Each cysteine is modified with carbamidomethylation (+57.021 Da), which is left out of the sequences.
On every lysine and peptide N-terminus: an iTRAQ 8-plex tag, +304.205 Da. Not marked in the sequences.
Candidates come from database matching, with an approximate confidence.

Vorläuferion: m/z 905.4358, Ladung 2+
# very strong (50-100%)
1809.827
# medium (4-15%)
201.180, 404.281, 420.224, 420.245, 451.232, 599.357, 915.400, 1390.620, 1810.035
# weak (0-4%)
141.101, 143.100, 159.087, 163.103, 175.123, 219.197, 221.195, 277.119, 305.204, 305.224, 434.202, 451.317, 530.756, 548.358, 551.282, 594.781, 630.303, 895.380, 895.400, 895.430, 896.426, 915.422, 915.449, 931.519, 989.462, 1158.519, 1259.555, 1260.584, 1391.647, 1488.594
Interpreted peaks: 420.245 = b1, 434.202 = y3-NH3, 451.232 = y3, 551.282 = b2, 895.400 = b5, 896.426 = p-H2O^2, 915.422 = y7, 1158.519 = y9, 1259.555 = y10, 1390.620 = y11, 1809.827 = p
Match: DMTQDSTFEFER
Certainty: highly likely, 90%
Close rivals: n/a
Modifications: only the fixed ones
Bonds covered: 5 of 11
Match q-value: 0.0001
Order not shown by the fragments: Q4-D5, S6-E9, F10-R12

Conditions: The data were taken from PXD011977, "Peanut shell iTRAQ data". Sample origin: Arachis hypogaea. Conditions of this sample: run type: fraction series; material: shell; extract: high-pH reversed-phase peptide fraction; itraq channels: mixed treatment conditions. The proteins had been digested by trypsin. The experiment used TripleTOF 5600 as its mass spectrometer.